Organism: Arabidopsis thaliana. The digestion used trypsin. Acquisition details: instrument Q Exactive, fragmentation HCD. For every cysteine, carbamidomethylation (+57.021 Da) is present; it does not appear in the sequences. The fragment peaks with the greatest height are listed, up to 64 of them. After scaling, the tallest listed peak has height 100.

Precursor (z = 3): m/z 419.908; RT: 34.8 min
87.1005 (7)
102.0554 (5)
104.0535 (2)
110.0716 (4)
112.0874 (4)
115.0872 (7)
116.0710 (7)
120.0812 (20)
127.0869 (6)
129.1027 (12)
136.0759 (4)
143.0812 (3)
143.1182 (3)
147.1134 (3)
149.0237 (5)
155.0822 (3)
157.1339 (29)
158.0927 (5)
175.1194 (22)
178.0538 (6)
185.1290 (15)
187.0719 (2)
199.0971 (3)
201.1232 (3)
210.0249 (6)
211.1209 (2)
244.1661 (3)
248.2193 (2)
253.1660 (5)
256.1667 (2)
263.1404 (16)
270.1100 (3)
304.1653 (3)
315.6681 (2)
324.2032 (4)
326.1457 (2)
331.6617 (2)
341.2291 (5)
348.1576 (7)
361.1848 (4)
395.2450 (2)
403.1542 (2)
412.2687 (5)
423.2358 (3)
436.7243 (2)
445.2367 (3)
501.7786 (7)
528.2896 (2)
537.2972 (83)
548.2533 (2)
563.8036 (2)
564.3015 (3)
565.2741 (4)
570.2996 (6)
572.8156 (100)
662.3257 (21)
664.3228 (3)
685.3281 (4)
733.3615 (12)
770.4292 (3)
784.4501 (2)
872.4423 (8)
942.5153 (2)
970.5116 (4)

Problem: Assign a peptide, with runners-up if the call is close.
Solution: IAALRAPGFGER (0.99)

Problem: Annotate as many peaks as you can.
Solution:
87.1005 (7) unassigned
102.0554 (5) immonium E
104.0535 (2) unassigned
110.0716 (4) unassigned
112.0874 (4) immonium R-NH3
115.0872 (7) internal AA-CO
116.0710 (7) unassigned
120.0812 (20) immonium F
127.0869 (6) internal PG-CO
129.1027 (12) unassigned
136.0759 (4) unassigned
143.0812 (3) internal AA
143.1182 (3) unassigned
147.1134 (3) unassigned
149.0237 (5) unassigned
155.0822 (3) internal PG
157.1339 (29) a2
158.0927 (5) y1-NH3
175.1194 (22) y1
178.0538 (6) unassigned
185.1290 (15) b2
187.0719 (2) internal GE
199.0971 (3) unassigned
201.1232 (3) unassigned
210.0249 (6) unassigned
211.1209 (2) unassigned
244.1661 (3) unassigned
248.2193 (2) unassigned
253.1660 (5) unassigned
256.1667 (2) b3
263.1404 (16) unassigned
270.1100 (3) unassigned
304.1653 (3) y2
315.6681 (2) unassigned
324.2032 (4) unassigned
326.1457 (2) unassigned
331.6617 (2) unassigned
341.2291 (5) internal ALR
348.1576 (7) unassigned
361.1848 (4) y3
395.2450 (2) unassigned
403.1542 (2) unassigned
412.2687 (5) internal AALR
423.2358 (3) unassigned
436.7243 (2) y8-NH3++
445.2367 (3) y8++
501.7786 (7) y9++
528.2896 (2) y10-H2O++
537.2972 (83) y10++
548.2533 (2) y5-NH3
563.8036 (2) unassigned
564.3015 (3) y11-NH3++
565.2741 (4) y5
570.2996 (6) unassigned
572.8156 (100) y11++
662.3257 (21) y6
664.3228 (3) unassigned
685.3281 (4) unassigned
733.3615 (12) y7
770.4292 (3) unassigned
784.4501 (2) unassigned
872.4423 (8) y8-NH3
942.5153 (2) unassigned
970.5116 (4) unassigned

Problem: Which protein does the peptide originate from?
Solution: Chaperonin 60 subunit beta 1, chloroplastic (CPN60B1, P21240), residues 327 to 338.

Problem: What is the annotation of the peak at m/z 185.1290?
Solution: The identity of the m/z 185.1290 peak is b2: the first 2 residues (IA), charge 1+.

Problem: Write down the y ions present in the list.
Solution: y1, y2, y3, y5, y6, y7, y8, y9, y10 and y11.

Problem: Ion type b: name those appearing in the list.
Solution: b2 and b3.